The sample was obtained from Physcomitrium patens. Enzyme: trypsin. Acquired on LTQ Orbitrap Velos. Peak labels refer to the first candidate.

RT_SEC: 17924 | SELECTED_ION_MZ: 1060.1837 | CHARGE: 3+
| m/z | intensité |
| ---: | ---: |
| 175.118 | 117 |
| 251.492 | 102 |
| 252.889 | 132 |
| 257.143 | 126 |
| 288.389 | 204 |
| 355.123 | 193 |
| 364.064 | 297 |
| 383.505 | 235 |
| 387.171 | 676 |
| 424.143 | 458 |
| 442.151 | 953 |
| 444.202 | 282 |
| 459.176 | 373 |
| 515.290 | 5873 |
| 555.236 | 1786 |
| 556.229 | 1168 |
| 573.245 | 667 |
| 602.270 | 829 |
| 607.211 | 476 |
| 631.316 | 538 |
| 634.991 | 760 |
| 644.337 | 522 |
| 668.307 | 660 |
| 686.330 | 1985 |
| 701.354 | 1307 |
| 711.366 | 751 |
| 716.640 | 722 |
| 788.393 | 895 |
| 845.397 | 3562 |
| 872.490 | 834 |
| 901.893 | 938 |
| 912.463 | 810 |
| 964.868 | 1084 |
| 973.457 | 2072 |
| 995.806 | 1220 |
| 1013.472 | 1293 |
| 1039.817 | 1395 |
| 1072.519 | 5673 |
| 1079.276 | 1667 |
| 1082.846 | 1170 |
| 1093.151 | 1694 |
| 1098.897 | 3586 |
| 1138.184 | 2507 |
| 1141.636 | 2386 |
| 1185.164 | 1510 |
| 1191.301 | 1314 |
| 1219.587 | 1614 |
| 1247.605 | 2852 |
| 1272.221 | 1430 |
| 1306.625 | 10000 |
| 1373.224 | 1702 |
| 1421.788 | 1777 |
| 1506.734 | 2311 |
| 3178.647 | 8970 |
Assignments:
mz,ion
175.118,y(1)
355.123,b(3)-H2O
442.151,b(4)-H2O
444.202,int(ENSI)
515.290,y(5)
555.236,b(5)-H2O
556.229,b(5)-NH3
573.245,b(5)
644.337,y(6)
668.307,b(6)-H2O
686.330,b(6)
701.354,y(7)
788.393,y(8)
845.397,y(9)
973.457,y(10)
1072.519,y(11)
1219.587,y(12)
1306.625,y(13)
1506.734,y(15)
Best match: EENSILPAAM[Oxidation]PQVFESISFVQGSGEPGSVR
Match confidence: probable
Other candidates: n/a
PTMs: oxidation on M10 | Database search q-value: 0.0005 | Taxon: Physcomitrium patens | Order not fixed by the main ion series: E1-I5, P7-E15, S16-I17, P26-V29